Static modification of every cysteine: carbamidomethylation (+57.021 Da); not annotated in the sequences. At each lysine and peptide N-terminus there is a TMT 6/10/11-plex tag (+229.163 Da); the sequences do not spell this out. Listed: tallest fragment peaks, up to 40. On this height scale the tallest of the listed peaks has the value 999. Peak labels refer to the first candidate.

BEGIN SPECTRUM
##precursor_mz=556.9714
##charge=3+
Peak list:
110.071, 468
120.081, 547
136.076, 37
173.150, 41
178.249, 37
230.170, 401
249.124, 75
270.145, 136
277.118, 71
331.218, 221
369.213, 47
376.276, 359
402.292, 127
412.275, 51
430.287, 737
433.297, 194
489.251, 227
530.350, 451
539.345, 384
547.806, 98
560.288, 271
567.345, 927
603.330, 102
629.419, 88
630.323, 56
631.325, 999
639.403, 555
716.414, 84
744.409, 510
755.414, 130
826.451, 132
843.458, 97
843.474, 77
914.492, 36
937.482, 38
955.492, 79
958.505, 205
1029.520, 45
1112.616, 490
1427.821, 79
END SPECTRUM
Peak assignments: b3 567.35; b2 430.29; imm. F 120.08; imm. H 110.07; intact tag 230.17; y1 376.28; b1 331.22; y5 826.45; y4 755.41; a2 402.29; b5 843.46; y6 955.49; internal FE-CO 249.12; internal FE 277.12; b2-H2O 412.28; b7 1029.52; y6-H2O 937.48; imm. Y 136.08; b6 914.49
First choice: TVHFEADTYK (secure)
Modifications: only the fixed ones
Molecular formula: C71[13C]8H119N15[15N]2O22
Precursor mass error: -0.1 ppm
Share of listed intensity explained: 47%
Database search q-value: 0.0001
Protein match: Calmin (CLMN, Q96JQ2)
Residues: 425-434
Species: Homo sapiens
Measured neutral mass: 1667.892 Da
Stretches of unproven order: T8-Y9

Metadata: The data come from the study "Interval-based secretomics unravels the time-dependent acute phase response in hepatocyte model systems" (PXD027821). Organism of origin: Homo sapiens. The sample: material: secretome (cell culture supernatant). The protease used was trypsin. Measured on Q Exactive.